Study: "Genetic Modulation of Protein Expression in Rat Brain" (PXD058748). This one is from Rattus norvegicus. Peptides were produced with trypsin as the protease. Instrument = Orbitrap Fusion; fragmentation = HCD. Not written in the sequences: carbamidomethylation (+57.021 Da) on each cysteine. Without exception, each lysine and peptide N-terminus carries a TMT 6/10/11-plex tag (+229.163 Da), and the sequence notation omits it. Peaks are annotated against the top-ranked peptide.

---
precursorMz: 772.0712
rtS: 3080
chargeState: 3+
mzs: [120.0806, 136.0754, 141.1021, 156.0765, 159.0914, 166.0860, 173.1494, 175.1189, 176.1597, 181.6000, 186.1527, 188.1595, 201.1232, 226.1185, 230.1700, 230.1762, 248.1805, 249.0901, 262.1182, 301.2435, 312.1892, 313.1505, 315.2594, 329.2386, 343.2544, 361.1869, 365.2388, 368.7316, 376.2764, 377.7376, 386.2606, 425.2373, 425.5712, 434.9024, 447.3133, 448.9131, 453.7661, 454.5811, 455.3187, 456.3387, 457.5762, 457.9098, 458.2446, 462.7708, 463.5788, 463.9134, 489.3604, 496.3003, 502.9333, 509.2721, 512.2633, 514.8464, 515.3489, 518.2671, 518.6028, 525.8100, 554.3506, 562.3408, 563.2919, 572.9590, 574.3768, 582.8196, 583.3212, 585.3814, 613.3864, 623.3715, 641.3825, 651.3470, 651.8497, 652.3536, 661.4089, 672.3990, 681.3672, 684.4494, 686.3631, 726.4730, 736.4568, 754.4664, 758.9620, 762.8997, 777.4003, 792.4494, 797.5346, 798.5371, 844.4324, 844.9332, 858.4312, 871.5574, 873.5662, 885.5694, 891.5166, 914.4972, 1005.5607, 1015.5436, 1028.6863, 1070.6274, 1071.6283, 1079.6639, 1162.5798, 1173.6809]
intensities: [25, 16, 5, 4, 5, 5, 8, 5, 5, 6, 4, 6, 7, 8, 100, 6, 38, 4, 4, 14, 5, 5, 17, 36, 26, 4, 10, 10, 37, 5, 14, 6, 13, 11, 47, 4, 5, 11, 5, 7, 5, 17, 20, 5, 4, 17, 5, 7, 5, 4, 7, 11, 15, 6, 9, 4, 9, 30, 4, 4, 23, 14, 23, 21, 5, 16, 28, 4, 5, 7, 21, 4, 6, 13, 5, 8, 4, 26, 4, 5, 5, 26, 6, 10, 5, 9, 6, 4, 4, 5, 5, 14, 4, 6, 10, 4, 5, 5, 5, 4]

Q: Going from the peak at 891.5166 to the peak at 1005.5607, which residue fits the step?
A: The match is asparagine (N): gap 114.0441, residue mass 114.0429.

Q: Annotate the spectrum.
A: 376.2764 y1 | 447.3133 y2 | 562.3408 y3 | 661.4089 y4 | 792.4494 y5 | 891.5166 y6 | 1005.5607 y7 | 329.2386 b1 | 554.3506 b3 | 641.3825 b4 | 754.4664 b5 | 914.4972 b6 | 1015.5436 b7 | 1162.5798 b8 | 623.3715 b4-H2O | 736.4568 b5-H2O | 301.2435 a1 | 613.3864 a4 | 726.4730 a5 | 313.1505 internal PQS | 361.1869 internal FNV | 120.0806 imm(F) | 230.1700 tag ion

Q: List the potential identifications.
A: VPQSICTM(ox)FNVMVDAK
Confidence in the match: 0.99
Another precursor seems to contribute: LLEVLSGETLPKPTK, 3+, precursor 771.49. Ions: 456.3387 b2 | 574.3768 y3 | 585.3814 b3 | 684.4494 b4 | 797.5346 b5 | 1028.6863 y5 | 1070.6274 b8